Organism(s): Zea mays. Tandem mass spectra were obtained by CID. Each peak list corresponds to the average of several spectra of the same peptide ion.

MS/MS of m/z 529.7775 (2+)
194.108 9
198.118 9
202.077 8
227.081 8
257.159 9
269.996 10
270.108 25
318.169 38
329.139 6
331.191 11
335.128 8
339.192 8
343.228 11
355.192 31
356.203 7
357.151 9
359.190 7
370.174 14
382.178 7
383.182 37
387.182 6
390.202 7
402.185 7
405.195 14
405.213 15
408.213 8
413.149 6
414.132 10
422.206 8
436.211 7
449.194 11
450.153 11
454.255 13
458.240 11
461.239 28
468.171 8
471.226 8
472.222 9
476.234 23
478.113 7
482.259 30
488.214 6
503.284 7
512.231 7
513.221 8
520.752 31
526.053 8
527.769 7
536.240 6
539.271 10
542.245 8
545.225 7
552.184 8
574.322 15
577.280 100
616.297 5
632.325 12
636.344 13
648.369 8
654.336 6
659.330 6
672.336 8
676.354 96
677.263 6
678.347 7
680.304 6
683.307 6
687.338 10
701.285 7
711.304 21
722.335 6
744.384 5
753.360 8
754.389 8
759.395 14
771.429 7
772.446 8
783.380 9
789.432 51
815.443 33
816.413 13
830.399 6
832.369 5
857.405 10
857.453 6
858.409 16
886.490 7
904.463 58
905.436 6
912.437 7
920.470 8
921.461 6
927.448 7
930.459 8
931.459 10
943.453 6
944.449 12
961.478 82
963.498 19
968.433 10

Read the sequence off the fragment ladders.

A precursor at m/z 529.7775 with charge 2+ means a neutral mass of 1057.540 Da.

y series read C-terminus first; origin at water plus a proton (19.018):
y? 318.169: +299.151 = maybe L/I + W; order not shown
y? 405.213: +87.044 = S
y? 476.234: +71.021 = A
y? 577.280: +101.046 = T
y? 676.354: +99.074 = V
y? 789.432: +113.078 = L/I
y? 904.463: +115.031 = D
y? 961.478: +57.015 = G
How far from the last y ion to MH+? 97.07 = P

b series from the N-terminal end, starting value H+ (1.007):
b? 270.108: +269.101 = an open gap
b? 383.182: +113.074 = L/I
b? 482.259: +99.077 = V
b? 654.336: +172.077 = maybe A + T; order not shown
b? 912.437: +258.101 = tentatively E + E
Final b -> MH+ less water: 128.10 = K

Joining the ladders at b 912.437 and y 318.169: 171.05 = maybe G + N; order not shown

Putting the steps together: PGDLVTAS[171.05]K. This is not a full sequence. Each L may be isoleucine.

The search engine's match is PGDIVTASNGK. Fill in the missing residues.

171.05 Da is NG, whose residues add up to 171.064.
Calculated mass 1057.540 Da; observed 1057.540 Da.

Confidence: 99%
What each peak is:
- 202.077: internal SN
- 270.108: b3
- 318.169: y3
- 355.192: a4
- 359.190: internal VTAS
- 383.182: b4
- 387.182: y4-H2O
- 405.213: y4
- 454.255: a5
- 458.240: y5-H2O
- 472.222: y10-H2O^2+
- 476.234: y5
- 482.259: b5
- 520.752: prec-H2O^2+
- 577.280: y6
- 636.344: b7-H2O
- 654.336: b7
- 659.330: y7-NH3
- 676.354: y7
- 771.429: y8-H2O
- 772.446: y8-NH3
- 789.432: y8
- 886.490: y9-H2O
- 904.463: y9
- 912.437: b10
- 943.453: y10-H2O
- 944.449: y10-NH3
- 961.478: y10